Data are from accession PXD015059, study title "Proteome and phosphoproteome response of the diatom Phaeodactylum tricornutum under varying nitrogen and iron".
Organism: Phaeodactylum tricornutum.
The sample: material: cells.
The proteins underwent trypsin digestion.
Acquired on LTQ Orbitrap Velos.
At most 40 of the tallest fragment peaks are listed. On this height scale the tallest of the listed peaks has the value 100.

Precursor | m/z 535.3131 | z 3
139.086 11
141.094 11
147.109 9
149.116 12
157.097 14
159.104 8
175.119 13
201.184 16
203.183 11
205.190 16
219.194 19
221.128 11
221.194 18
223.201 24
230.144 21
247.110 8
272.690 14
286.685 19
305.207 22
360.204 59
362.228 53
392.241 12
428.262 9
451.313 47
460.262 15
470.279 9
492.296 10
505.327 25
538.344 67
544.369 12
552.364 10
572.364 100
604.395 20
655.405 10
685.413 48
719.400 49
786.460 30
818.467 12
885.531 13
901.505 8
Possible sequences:
1) (+304.21)-GPIM(+15.99)VTFSK(+304.21), probability 0.99
Monoisotopic mass: 1602.9265 Da; Precursor mass error: -5.6 ppm; Bonds covered: 7 of 8; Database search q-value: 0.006; Termini: one end was not made by the enzyme
Peak annotations: 451.313: y(1); 538.344: y(2); 685.413: y(3); 786.460: y(4); 885.531: y(5); 362.228: b(1); 572.364: b(3); 719.400: b(4); 818.467: b(5); 655.405: b(4)-CH4SO; 901.505: b(6)-H2O; 544.369: a(3); 247.110: M(+15.99)V internal; 305.207: cleaved tag